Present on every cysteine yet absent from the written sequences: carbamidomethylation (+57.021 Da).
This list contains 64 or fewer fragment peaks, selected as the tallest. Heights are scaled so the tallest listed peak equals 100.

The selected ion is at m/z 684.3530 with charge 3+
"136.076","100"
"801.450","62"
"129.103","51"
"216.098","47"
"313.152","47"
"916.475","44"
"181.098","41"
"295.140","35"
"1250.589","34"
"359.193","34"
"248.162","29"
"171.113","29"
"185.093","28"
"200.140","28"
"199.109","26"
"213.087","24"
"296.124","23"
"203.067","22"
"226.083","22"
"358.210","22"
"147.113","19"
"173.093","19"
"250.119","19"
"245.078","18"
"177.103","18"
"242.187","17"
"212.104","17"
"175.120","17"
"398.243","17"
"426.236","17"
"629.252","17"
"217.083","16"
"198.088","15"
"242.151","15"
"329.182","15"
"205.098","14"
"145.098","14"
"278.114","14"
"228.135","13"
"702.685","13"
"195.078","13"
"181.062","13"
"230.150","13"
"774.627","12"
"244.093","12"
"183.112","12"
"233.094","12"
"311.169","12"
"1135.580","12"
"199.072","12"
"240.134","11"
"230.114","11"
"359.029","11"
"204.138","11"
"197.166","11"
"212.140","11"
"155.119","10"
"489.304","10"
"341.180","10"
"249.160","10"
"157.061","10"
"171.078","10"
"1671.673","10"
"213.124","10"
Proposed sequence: LKTASDENYLDPTNLQTK
Match probability: 0.90
Could also be: none
Elemental formula: C88H143N23O33 | Intensity explained: 42% | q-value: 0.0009 | From protein: Spectrin alpha (MGAL_10B045158, A0A8B6D810) | Order taken from the database: L1-K2, T3-L10, P12-N14, L15-Q16
Peak annotations: y1-H2O at 129.103, immonium Y at 136.076, y1 at 147.113, y2-H2O at 230.150, b5-H2O(2+) at 242.151, b2 at 242.187, y2 at 248.162, internal PTN-H2O at 295.140, internal PTN at 313.152, internal TNL at 329.182, y3-H2O at 358.210, y3-NH3 at 359.193, internal PTNL at 426.236, y4 at 489.304, y7 at 801.450, y8 at 916.475, b11 at 1250.589

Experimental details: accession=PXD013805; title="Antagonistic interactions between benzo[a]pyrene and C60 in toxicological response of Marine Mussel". Derived from Mytilus galloprovincialis. Proteins were proteolysed with trypsin. MS instrument: LTQ Orbitrap Velos.